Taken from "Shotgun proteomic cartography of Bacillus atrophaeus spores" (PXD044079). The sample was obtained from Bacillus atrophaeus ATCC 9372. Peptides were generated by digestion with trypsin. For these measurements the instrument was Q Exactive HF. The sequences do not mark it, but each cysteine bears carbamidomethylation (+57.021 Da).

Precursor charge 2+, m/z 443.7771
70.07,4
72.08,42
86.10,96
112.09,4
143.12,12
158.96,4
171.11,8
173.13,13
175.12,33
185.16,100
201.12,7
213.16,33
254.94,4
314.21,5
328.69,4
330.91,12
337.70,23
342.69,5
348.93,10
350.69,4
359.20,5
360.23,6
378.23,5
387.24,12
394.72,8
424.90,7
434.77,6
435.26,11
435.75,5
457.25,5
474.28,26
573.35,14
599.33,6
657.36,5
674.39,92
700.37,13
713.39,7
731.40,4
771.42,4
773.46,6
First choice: IVTVNGKR
Probability correct: 99%
Modifications: none
Chemical formula: C38H71N13O11
Calculated mass: 885.5396 Da
Share of listed intensity explained: 80%
Bond coverage: 6 of 7
Taxon: Bacillus atrophaeus
Residues whose order the peaks leave open: G6-K7
Explained peaks: 72.08 -> immonium V | 86.10 -> immonium L/I | 112.09 -> immonium R-NH3 | 173.13 -> internal VT-CO | 175.12 -> y1 | 185.16 -> a2 | 201.12 -> internal VT | 213.16 -> b2 | 314.21 -> b3 | 328.69 -> y6-H2O++ | 337.70 -> y6++ | 360.23 -> y3 | 378.23 -> y7-H2O++ | 387.24 -> y7++ | 434.77 -> precursor-H2O++ | 457.25 -> y4-NH3 | 474.28 -> y4 | 573.35 -> y5 | 657.36 -> y6-NH3 | 674.39 -> y6 | 773.46 -> y7